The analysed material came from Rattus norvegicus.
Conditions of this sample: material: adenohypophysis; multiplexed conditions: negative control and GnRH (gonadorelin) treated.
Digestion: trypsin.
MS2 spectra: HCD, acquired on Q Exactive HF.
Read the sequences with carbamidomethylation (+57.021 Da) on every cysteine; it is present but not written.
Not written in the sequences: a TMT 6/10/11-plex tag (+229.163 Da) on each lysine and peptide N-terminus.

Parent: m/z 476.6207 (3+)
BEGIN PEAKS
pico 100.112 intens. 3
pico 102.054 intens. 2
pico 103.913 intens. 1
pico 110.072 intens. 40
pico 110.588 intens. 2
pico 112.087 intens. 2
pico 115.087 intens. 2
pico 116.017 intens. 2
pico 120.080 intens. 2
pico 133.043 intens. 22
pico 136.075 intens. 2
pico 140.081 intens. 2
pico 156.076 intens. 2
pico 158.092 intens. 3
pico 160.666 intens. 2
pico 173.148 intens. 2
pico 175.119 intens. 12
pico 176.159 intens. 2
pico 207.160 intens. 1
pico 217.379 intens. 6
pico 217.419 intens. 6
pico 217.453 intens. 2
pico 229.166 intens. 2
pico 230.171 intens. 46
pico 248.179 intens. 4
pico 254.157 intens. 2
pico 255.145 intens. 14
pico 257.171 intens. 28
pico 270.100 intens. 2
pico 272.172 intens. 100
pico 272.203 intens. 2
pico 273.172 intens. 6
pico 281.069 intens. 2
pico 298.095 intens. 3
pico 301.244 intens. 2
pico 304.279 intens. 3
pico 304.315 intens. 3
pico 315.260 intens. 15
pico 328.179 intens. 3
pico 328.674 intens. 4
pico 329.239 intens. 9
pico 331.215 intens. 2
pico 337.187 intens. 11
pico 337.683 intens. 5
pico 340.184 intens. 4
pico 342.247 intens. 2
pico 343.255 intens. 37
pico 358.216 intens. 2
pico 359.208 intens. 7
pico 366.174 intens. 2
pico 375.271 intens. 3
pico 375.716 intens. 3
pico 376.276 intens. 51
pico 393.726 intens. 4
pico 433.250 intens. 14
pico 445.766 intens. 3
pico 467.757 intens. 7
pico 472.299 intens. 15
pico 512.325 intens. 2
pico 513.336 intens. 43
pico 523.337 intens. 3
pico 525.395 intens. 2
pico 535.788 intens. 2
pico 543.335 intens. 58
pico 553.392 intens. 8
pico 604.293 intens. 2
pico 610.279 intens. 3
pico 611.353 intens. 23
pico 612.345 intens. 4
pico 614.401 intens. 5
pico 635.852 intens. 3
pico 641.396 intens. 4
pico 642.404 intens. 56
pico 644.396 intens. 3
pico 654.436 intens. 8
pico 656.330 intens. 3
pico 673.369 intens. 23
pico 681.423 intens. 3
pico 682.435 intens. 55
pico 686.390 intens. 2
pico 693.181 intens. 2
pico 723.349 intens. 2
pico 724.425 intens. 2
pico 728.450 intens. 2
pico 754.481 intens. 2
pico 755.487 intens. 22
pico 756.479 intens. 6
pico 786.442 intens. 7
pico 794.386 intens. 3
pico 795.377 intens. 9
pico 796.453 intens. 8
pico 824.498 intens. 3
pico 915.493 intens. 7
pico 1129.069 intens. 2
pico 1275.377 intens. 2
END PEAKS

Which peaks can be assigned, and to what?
{"102.054": "immonium E", "110.072": "immonium H", "133.043": "immonium C(cam)", "230.171": "tag ion", "257.171": "y2 2+", "328.674": "y3-NH3 2+", "331.215": "a1", "337.187": "y3 2+", "376.276": "y1", "393.726": "y4 2+", "472.299": "b2", "513.336": "y2", "543.335": "b3", "642.404": "b4", "673.369": "y3", "755.487": "b5", "786.442": "y4"}

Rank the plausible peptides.
EIAVLCHK (0.95)

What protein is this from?
Amphiphysin (Amph, O08838), residues 219 to 226.

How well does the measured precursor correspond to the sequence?
Theoretical m/z = 476.6197, thus error = +2.1 ppm.